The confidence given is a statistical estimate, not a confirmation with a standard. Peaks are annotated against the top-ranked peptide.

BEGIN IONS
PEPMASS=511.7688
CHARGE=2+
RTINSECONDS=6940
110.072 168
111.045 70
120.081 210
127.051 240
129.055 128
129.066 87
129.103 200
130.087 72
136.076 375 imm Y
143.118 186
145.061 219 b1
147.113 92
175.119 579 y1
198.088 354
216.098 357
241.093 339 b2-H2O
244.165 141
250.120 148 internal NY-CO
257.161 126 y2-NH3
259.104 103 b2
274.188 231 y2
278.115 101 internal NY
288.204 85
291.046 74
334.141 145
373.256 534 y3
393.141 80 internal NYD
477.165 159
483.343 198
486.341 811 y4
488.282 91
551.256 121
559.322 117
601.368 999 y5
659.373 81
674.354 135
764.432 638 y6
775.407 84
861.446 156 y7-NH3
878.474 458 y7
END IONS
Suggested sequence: (carb)-TNYDIVVR
Match probability: 99%
Could also be: none in contention
PTMs: carbamylation on the N-terminus; Formula: C44H71N13O15; Monoisotopic mass: 1021.5193 Da; Matched intensity: 62%; Bond coverage: 7 of 7; Protein match: Pumilio homolog 3 (PUM3, Q15397); Location: 130-137; Order not shown by the fragments: none

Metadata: The sample material stems from Homo sapiens. Conditions of this sample: strain: HEK293T; material: cells; method: Q Exactive, data-dependent MS/MS. Protein cleavage by trypsin. Peptides were fragmented with HCD.